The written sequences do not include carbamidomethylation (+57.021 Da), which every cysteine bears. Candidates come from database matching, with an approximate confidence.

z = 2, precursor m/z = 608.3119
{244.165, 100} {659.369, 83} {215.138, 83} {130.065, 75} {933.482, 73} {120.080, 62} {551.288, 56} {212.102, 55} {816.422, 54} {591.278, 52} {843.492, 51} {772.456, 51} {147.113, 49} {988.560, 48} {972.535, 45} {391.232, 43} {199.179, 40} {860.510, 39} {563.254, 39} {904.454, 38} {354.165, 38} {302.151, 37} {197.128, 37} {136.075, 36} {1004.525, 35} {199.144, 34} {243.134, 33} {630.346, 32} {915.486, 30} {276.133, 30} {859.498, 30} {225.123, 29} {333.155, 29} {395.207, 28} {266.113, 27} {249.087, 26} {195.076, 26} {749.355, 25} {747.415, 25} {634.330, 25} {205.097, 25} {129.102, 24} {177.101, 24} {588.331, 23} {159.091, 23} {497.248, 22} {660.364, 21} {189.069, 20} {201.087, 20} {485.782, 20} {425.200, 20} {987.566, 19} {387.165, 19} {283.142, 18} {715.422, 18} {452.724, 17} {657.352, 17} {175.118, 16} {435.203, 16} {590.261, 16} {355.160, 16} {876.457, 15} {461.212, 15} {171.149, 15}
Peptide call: NPAGEIGWFPK (almost certain, 99%)
Precursor mass error: +0.7 ppm
Matched intensity: 30%
Bonds covered: 9 of 10
From protein: Intersectin-1 (itsn-1, A0A0K3AS36)
Location: 823-833
Neutral mass: 1214.609 Da
Order taken from the database: G7-W8
Ions assigned:
{244.165, 100}(y2) {659.369, 83}(unassigned) {215.138, 83}(unassigned) {130.065, 75}(unassigned) {933.482, 73}(y8) {120.080, 62}(imm(F)) {551.288, 56}(y10(2+)) {212.102, 55}(b2) {816.422, 54}(unassigned) {591.278, 52}(unassigned) {843.492, 51}(unassigned) {772.456, 51}(unassigned) {147.113, 49}(y1) {988.560, 48}(unassigned) {972.535, 45}(unassigned) {391.232, 43}(y3) {199.179, 40}(unassigned) {860.510, 39}(unassigned) {563.254, 39}(unassigned) {904.454, 38}(unassigned) {354.165, 38}(unassigned) {302.151, 37}(unassigned) {197.128, 37}(unassigned) {136.075, 36}(unassigned) {1004.525, 35}(y9) {199.144, 34}(unassigned) {243.134, 33}(unassigned) {630.346, 32}(unassigned) {915.486, 30}(unassigned) {276.133, 30}(unassigned) {859.498, 30}(unassigned) {225.123, 29}(unassigned) {333.155, 29}(unassigned) {395.207, 28}(unassigned) {266.113, 27}(b3-NH3) {249.087, 26}(unassigned) {195.076, 26}(b2-NH3) {749.355, 25}(unassigned) {747.415, 25}(y6) {634.330, 25}(y5) {205.097, 25}(unassigned) {129.102, 24}(y1-H2O) {177.101, 24}(unassigned) {588.331, 23}(unassigned) {159.091, 23}(imm(W)) {497.248, 22}(unassigned) {660.364, 21}(unassigned) {189.069, 20}(unassigned) {201.087, 20}(unassigned) {485.782, 20}(unassigned) {425.200, 20}(unassigned) {987.566, 19}(unassigned) {387.165, 19}(unassigned) {283.142, 18}(b3) {715.422, 18}(unassigned) {452.724, 17}(unassigned) {657.352, 17}(unassigned) {175.118, 16}(unassigned) {435.203, 16}(unassigned) {590.261, 16}(unassigned) {355.160, 16}(int. PAGE) {876.457, 15}(y7) {461.212, 15}(unassigned) {171.149, 15}(unassigned)

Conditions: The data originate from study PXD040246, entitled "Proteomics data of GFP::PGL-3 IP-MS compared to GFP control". The sample analysed here came from Caenorhabditis elegans. Conditions of this sample: material: embryos; treatment: heat stress (26 °C); extract: GFP-Trap immunoprecipitation. Proteolysis: trypsin. Mass spectrometer Orbitrap Exploris 480, fragmentation HCD.